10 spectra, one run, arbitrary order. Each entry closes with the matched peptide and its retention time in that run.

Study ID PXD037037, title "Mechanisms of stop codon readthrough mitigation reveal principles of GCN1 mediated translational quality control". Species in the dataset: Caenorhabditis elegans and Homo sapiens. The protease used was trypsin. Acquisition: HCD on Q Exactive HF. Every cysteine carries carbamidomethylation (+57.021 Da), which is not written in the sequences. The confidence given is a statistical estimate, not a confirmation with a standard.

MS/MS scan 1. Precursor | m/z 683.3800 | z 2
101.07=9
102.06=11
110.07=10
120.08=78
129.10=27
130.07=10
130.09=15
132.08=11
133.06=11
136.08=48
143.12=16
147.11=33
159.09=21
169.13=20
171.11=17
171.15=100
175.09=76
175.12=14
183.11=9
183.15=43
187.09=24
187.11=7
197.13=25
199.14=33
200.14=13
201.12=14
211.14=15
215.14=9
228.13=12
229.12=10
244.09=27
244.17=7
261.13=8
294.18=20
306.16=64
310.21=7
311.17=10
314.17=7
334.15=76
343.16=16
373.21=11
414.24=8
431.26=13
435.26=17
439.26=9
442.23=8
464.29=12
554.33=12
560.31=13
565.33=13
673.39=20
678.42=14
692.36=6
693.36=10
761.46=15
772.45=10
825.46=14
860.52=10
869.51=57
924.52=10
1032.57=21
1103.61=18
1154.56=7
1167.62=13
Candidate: VVDQVM[Oxidation]LTGLFK (99%)
What each peak is:
147.11  y1
294.18  y2
464.29  y4
565.33  y5
678.42  y6
825.46  y7
924.52  y8
199.14  b2
314.17  b3
442.23  b4
129.10  y1-H2O
130.09  y1-NH3
761.46  y7-CH4SO
860.52  y8-CH4SO
1103.61  y10-CH4SO
171.15  a2
414.24  a4
343.16  int. VDQ
101.07  imm Q
120.08  imm F
Probably co-isolated: FWYPVIEQGVK [z=2] - b2 334.15, y4 431.26, y5 560.31, y6 673.39, y7 772.45, y8 869.51, y9 1032.57
Elution time: 135.4 minutes

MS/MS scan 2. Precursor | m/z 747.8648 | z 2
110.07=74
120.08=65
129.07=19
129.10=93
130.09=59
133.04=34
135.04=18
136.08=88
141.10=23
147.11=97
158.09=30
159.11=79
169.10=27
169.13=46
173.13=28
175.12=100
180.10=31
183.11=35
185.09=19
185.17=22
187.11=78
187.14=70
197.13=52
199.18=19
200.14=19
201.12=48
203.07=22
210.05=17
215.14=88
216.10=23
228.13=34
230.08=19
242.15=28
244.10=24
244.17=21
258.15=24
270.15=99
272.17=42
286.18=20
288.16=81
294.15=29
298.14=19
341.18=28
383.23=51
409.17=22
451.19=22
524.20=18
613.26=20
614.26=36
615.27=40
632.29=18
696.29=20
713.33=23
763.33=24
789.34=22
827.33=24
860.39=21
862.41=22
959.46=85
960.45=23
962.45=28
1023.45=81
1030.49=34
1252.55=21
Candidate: SVTIAPVMTADDM[Oxidation]K (99%)
What each peak is:
147.11  y1
294.15  y2
409.17  y3
524.20  y4
696.29  y6
827.33  y7
1023.45  y9
187.11  b2
288.16  b3
129.10  y1-H2O
130.09  y1-NH3
632.29  y6-CH4SO
763.33  y7-CH4SO
959.46  y9-CH4SO
1030.49  y10-CH4SO
169.10  b2-H2O
270.15  b3-H2O
383.23  b4-H2O
159.11  a2
286.18  int. TIA
Elution time: 92.3 minutes

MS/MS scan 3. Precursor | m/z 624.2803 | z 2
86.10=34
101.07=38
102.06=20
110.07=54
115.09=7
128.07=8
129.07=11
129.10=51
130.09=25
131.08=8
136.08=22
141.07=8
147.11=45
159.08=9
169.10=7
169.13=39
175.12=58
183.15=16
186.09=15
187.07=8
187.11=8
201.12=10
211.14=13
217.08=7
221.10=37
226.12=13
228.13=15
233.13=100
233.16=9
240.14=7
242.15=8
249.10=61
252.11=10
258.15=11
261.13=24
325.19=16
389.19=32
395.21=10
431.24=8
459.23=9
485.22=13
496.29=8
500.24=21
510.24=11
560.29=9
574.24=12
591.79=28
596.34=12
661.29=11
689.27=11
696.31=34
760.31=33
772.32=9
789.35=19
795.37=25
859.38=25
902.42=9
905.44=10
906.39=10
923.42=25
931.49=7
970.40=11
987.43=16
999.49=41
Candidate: M[Oxidation]IQVADDM[Oxidation]HR (99%)
What each peak is:
175.12  y1
574.24  y4
689.27  y5
760.31  y6
859.38  y7
987.43  y8
261.13  b2
389.19  b3
789.35  b7
395.21  y3-CH4SO
510.24  y4-CH4SO
696.31  y6-CH4SO
970.40  y8-NH3
485.22  y8-H2O++
325.19  b3-CH4SO
772.32  b7-NH3
233.13  a2
86.10  imm L/I
101.07  imm Q
110.07  imm H
Elution time: 26.1 minutes

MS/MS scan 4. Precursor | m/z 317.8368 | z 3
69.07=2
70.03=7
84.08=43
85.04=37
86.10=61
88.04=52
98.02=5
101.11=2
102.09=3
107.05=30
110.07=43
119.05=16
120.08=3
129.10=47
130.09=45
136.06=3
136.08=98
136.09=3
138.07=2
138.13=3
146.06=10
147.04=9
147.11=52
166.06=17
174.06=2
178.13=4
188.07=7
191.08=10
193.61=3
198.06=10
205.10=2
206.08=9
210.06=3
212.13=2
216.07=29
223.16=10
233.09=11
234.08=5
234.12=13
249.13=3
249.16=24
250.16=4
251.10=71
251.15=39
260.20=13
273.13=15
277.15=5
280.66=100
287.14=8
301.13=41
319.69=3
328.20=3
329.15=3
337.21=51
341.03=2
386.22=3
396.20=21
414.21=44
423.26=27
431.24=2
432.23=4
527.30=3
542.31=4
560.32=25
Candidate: DYLHYIK (98%)
What each peak is:
147.11  y1
260.20  y2
423.26  y3
212.13  y3++
560.32  y4
280.66  y4++
337.21  y5++
129.10  y1-H2O
130.09  y1-NH3
542.31  y4-H2O
88.04  a1
251.10  a2
223.16  int. LH-CO
249.16  int. YL-CO
251.15  int. LH
273.13  int. HY-CO
277.15  int. YL
301.13  int. HY
414.21  int. YLH
527.30  int. LHYI
84.08  imm K-NH3
86.10  imm L/I
101.11  imm K
110.07  imm H
136.08  imm Y
Elution time: 74.2 minutes

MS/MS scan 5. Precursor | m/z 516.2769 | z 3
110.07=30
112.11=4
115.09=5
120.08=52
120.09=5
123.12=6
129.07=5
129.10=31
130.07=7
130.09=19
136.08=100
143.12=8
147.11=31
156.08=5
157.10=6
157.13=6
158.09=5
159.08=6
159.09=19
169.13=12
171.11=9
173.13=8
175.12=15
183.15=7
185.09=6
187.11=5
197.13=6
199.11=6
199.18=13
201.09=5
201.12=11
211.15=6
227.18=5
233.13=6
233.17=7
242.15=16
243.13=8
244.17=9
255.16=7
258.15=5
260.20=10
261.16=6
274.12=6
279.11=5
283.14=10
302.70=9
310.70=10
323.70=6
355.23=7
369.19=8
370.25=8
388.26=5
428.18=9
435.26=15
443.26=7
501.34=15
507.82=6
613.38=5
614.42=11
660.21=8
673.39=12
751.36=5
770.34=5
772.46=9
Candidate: SPNELNDYLIQLK (99%)
What each peak is:
147.11  y1
260.20  y2
388.26  y3
501.34  y4
614.42  y5
185.09  b2
428.18  b4
770.34  b7
129.10  y1-H2O
130.09  y1-NH3
370.25  y3-H2O
157.10  a2
355.23  int. LIQ
136.08  imm Y
Elution time: 135.0 minutes

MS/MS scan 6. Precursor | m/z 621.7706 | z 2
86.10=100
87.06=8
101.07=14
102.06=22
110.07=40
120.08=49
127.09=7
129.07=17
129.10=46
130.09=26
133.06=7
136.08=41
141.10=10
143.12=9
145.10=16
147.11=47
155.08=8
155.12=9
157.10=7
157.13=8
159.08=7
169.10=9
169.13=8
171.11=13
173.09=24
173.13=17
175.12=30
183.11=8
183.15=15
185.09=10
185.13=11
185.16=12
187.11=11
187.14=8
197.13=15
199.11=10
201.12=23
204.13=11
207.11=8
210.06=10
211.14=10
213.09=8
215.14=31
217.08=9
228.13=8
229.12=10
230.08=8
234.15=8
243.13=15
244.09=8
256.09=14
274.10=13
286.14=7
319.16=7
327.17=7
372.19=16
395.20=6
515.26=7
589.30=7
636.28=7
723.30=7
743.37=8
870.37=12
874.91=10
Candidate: GDTVFSMADDGK (99%)
What each peak is:
147.11  y1
204.13  y2
319.16  y3
723.30  y7
870.37  y8
274.10  b3
129.10  y1-H2O
130.09  y1-NH3
187.11  y2-NH3
256.09  b3-H2O
120.08  imm F
Elution time: 81.0 minutes

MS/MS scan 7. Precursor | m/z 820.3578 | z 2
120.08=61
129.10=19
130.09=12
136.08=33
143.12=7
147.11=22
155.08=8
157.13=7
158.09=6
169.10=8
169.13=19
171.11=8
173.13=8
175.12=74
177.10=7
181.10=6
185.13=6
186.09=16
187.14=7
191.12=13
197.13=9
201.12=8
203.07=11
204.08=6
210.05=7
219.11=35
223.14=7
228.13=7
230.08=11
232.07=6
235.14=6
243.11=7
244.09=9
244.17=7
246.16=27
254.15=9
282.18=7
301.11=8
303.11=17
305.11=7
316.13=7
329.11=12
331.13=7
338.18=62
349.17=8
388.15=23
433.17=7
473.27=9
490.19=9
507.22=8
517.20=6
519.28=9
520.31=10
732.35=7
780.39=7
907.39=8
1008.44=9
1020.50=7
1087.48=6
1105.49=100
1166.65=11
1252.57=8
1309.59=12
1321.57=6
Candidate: SDQGFPTSGYFDYR (99%)
What each peak is:
175.12  y1
338.18  y2
907.39  y7
1008.44  y8
1105.49  y9
1252.57  y10
1309.59  y11
203.07  b2
331.13  b3
388.15  b4
158.09  y1-NH3
1087.48  y9-H2O
517.20  b5-H2O
186.09  int. QG
244.09  int. DQ
301.11  int. DQG
120.08  imm F
136.08  imm Y
Elution time: 114.3 minutes

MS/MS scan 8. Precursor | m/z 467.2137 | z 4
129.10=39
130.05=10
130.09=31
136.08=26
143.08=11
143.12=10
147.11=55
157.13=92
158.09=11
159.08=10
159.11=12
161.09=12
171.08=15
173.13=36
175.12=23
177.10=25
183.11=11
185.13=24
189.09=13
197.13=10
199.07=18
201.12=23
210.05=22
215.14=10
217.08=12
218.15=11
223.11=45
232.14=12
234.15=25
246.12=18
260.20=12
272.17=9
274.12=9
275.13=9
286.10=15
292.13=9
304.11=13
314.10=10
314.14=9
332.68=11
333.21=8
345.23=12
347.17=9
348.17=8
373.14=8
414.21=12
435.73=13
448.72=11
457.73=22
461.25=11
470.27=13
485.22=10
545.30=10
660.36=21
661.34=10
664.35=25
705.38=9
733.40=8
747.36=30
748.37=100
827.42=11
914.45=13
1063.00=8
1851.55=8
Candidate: ISTDSEDGFSYGHHVSK (99%)
What each peak is:
147.11  y1
234.15  y2
333.21  y3
470.27  y4
664.35  y6
332.68  y6++
827.42  y7
414.21  y7++
914.45  y8
457.73  y8++
201.12  b2
129.10  y1-H2O
130.09  y1-NH3
448.72  y8-H2O++
183.11  b2-H2O
173.13  a2
274.12  int. GFS-H2O
286.10  int. STD-H2O
292.13  int. GFS
304.11  int. STD
136.08  imm Y
Elution time: 47.7 minutes

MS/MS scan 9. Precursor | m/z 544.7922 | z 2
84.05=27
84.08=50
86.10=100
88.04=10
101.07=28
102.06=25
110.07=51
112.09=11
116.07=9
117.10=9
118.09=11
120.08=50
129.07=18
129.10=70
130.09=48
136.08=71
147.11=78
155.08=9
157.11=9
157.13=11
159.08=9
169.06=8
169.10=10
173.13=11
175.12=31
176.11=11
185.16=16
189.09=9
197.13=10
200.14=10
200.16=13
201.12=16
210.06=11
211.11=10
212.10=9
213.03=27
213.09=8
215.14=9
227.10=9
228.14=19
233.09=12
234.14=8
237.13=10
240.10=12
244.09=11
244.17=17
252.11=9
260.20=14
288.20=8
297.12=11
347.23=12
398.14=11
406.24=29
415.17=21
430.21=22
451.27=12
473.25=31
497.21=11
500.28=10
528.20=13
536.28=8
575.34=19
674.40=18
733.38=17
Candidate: YNHVIDSLK (99%)
What each peak is:
147.11  y1
260.20  y2
347.23  y3
575.34  y5
674.40  y6
406.24  y7++
415.17  b3
129.10  y1-H2O
130.09  y1-NH3
398.14  b3-NH3
497.21  b4-NH3
536.28  p-NH3++
84.08  imm K-NH3
86.10  imm L/I
88.04  imm D
110.07  imm H
136.08  imm Y
Elution time: 50.3 minutes

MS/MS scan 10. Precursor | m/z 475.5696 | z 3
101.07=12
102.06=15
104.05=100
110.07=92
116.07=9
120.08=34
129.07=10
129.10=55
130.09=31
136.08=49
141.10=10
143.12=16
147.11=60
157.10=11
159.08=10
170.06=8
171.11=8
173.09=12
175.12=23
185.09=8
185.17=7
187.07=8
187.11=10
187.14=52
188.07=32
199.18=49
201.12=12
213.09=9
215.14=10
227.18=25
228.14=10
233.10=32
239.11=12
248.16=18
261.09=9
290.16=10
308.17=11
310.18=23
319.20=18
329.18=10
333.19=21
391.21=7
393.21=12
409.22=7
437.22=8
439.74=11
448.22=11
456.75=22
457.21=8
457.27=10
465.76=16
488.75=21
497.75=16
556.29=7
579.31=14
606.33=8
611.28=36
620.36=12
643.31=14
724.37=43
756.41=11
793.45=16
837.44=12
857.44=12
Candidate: MEGIHTLSVM[Oxidation]YK (99%)
What each peak is:
147.11  y1
310.18  y2
457.21  y3
643.31  y5
857.44  y7
497.75  y8++
261.09  b2
129.10  y1-H2O
130.09  y1-NH3
393.21  y3-CH4SO
579.31  y5-CH4SO
793.45  y7-CH4SO
465.76  y8-CH4SO++
488.75  y8-H2O++
233.10  a2
308.17  int. GIH
409.22  int. GIHT
102.06  imm E
104.05  imm M
110.07  imm H
136.08  imm Y
Elution time: 79.8 minutes